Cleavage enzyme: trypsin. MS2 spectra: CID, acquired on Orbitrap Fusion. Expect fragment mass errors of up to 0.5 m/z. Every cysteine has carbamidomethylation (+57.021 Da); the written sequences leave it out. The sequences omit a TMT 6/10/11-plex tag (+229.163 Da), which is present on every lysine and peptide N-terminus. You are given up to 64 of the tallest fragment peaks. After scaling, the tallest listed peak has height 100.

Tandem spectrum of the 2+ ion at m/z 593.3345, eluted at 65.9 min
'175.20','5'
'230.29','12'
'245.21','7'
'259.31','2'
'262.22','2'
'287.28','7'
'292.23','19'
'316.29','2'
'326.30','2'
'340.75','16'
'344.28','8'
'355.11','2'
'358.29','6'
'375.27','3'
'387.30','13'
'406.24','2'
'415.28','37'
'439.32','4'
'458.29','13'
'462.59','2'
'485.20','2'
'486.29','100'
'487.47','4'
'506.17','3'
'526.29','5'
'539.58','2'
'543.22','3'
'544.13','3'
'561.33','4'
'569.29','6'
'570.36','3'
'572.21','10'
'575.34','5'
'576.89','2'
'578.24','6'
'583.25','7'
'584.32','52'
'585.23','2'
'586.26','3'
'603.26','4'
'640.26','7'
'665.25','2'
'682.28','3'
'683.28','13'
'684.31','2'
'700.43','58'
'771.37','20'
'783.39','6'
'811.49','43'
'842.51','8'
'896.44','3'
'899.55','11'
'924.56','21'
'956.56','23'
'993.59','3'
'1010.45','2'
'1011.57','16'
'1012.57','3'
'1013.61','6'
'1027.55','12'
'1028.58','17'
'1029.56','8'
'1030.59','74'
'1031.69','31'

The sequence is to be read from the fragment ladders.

With m/z 593.3345 and charge 2+, the precursor has a neutral mass of 1184.654 Da.

y series, reading in from the C-terminus, initial value water plus a proton (19.018):
y1 175.20: +156.18 = R
y2 262.22: +87.02 = S
y3 375.27: +113.05 = L/I
y4 506.17: +130.90 = M
y6 700.43: +194.26 = possibly G + H, or P + P (order not shown)
y7 771.37: +70.94 = A
y8 842.51: +71.14 = A
y9 899.55: +57.04 = G
Step from the last y ion to MH+: 286.11 = G with the terminal +229.16

The b-ion series, read from the N-terminus, with a start of 1.007 (one proton):
b1 287.28: +286.27 = G with the terminal +229.16
b2 344.28: +57.00 = G
b3 415.28: +71.00 = A
b4 486.29: +71.01 = A
b5 583.25: +96.96 = P
b7 811.49: +228.24 = possibly D + L/I, or E + V, or M + P, or N + N (order not shown)
b8 924.56: +113.07 = L/I
b9 1011.57: +87.01 = S
Going from the last b ion to the whole peptide (MH+ minus water): 156.08 = R

Joining the ladders at b 583.25 and y 506.17: 97.25 = P

Spectrum assigned to GGAAPPMLSR (calc. 1184.654 Da). The steps do not tell L from I, so the letters chosen there are not shown by the ladders.

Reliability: 0.99
Peak identities: 486.29: b4, 700.43: y6, 584.32: p-H2O²⁺, 811.49: b7, 415.28: b3, 924.56: b8, 771.37: y7, 1011.57: b9, 387.30: a3, 458.29: a4, 899.55: y9, 344.28: b2, 842.51: y8, 583.25: b5, 287.28: b1, 245.21: y2-NH3, 358.29: y3-NH3, 175.20: y1, 487.47: b4 M+1, 506.17: y4, 375.27: y3, 993.59: b9-H2O, 1012.57: b9 M+1, 586.26: y5-NH3, 316.29: a2, 262.22: y2, 326.30: b2-H2O, 259.31: a1